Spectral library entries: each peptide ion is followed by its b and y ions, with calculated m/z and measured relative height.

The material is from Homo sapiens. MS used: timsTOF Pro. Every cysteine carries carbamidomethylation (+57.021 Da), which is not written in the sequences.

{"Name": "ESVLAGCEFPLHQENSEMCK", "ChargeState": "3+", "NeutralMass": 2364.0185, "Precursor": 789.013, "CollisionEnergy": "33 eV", "peaks": {"307.143": [55, "y(2)"], "316.150": [42, "b(3)"], "429.234": [28, "b(4)"], "438.184": [58, "y(3)"], "500.271": [54, "b(5)"], "557.293": [57, "b(6)"], "581.734": [66, "y(9) 2+"], "638.276": [48, "y(10) 2+"], "654.259": [32, "y(5)"], "686.803": [42, "y(11) 2+"], "760.337": [44, "y(12) 2+"], "768.302": [41, "y(6)"], "824.858": [83, "y(13) 2+"], "846.366": [42, "b(8)"], "904.874": [36, "y(14) 2+"], "933.384": [100, "y(15) 2+"], "968.903": [49, "y(16) 2+"], "1025.403": [24, "y(8)"], "1025.445": [72, "y(17) 2+"], "1162.462": [23, "y(9)"], "1372.598": [31, "y(11)"]}}

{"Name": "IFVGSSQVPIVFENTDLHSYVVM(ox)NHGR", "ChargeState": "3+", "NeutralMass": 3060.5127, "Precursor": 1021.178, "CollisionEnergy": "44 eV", "peaks": {"261.160": [17, "b(2)"], "818.441": [72, "b(8)"], "894.410": [100, "y(15) 2+"], "967.944": [7, "y(16) 2+"], "991.478": [32, "y(8)"], "1017.479": [72, "y(17) 2+"], "1122.547": [58, "y(19) 2+"], "1215.569": [19, "y(10)"], "1323.142": [73, "y(23) 2+"], "1351.653": [57, "y(24) 2+"], "1401.187": [62, "y(25) 2+"]}}

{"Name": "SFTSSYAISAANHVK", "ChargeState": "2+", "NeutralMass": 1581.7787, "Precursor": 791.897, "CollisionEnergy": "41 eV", "peaks": {"336.155": [54, "b(3)"], "383.240": [100, "y(3)"], "497.283": [58, "y(4)"], "568.320": [48, "y(5)"], "639.357": [84, "y(6)"], "673.283": [51, "b(6)"], "726.389": [39, "y(7)"], "910.510": [56, "y(9)"], "1015.473": [70, "b(10)"], "1073.574": [49, "y(10)"], "1160.606": [48, "y(11)"], "1247.638": [56, "y(12)"]}}

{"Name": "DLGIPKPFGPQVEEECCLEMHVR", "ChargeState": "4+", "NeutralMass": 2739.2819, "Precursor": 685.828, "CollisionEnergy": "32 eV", "peaks": {"229.118": [61, "b(2)"], "399.224": [44, "b(4)"], "411.246": [31, "y(3)"], "542.287": [35, "y(4)"], "671.329": [31, "y(5)"], "746.305": [42, "y(11) 2+"], "784.413": [31, "y(6)"], "795.839": [50, "y(12) 2+"], "936.906": [100, "y(15) 2+"], "944.444": [25, "y(7)"], "1010.440": [48, "y(16) 2+"], "1058.966": [44, "y(17) 2+"], "1104.475": [42, "y(8)"], "1171.540": [42, "y(19) 2+"]}}

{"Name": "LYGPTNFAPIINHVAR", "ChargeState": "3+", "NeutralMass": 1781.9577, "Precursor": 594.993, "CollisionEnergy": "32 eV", "peaks": {"334.176": [27, "b(3)"], "345.224": [29, "y(3)"], "355.209": [41, "y(6) 2+"], "460.277": [33, "y(8) 2+"], "482.283": [27, "y(4)"], "495.796": [38, "y(9) 2+"], "569.330": [32, "y(10) 2+"], "596.326": [28, "y(5)"], "626.352": [55, "y(11) 2+"], "646.320": [25, "b(6)"], "676.875": [42, "y(12) 2+"], "709.410": [30, "y(6)"], "753.912": [58, "y(14) 2+"], "793.388": [28, "b(7)"], "822.494": [47, "y(7)"], "835.444": [32, "y(15) 2+"], "864.425": [12, "b(8)"], "919.547": [100, "y(8)"], "961.478": [3, "b(9)"], "990.584": [23, "y(9)"], "1074.562": [13, "b(10)"], "1137.653": [55, "y(10)"], "1251.696": [25, "y(11)"], "1352.743": [26, "y(12)"]}}